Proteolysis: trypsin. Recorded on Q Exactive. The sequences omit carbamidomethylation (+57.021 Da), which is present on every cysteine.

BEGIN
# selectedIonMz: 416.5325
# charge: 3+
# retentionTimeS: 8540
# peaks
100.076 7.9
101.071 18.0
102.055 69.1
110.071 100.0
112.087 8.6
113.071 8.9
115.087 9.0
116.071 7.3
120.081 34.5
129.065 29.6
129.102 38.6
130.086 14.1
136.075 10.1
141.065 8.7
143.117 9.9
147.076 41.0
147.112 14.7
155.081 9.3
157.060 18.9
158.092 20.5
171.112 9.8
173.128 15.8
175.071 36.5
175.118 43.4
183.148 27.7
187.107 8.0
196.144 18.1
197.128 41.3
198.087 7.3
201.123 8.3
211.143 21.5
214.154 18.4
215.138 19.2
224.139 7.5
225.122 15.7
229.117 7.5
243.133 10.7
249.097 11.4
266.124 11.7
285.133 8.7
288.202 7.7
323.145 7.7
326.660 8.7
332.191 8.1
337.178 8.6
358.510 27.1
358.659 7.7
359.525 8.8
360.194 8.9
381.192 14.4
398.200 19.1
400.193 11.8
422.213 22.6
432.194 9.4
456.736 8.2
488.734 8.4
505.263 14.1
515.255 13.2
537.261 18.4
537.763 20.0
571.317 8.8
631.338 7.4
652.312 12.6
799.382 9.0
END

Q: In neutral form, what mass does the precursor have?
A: Take the m/z, subtract 1.00728, multiply what remains by 3, and you get 1246.576 Da.

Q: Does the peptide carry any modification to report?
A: Yes. Present: oxidation on M9.

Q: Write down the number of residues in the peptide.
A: The peptide has 10 residues.

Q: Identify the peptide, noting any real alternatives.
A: SSPLFHEQM[+15.9949]R
Chance of being right: 99%
Not ruled out: none

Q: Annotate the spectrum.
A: 101.071 [immonium Q]; 102.055 [immonium E]; 110.071 [immonium H]; 112.087 [immonium R-NH3]; 120.081 [immonium F]; 147.076 [a2]; 157.060 [b2-H2O]; 158.092 [y1-NH3]; 175.071 [b2]; 175.118 [y1]; 326.660 [y5-CH4SO(2+)]; 358.510 [y8(3+)]; 358.659 [y5(2+)]; 400.193 [y6-CH4SO(2+)]; 432.194 [y6(2+)]; 456.736 [y7-CH4SO(2+)]; 488.734 [y7(2+)]; 505.263 [y8-CH4SO(2+)]; 515.255 [y4-CH4SO]; 537.261 [y8(2+)]; 537.763 [y8(2+) isotope]; 652.312 [y5-CH4SO]; 799.382 [y6-CH4SO]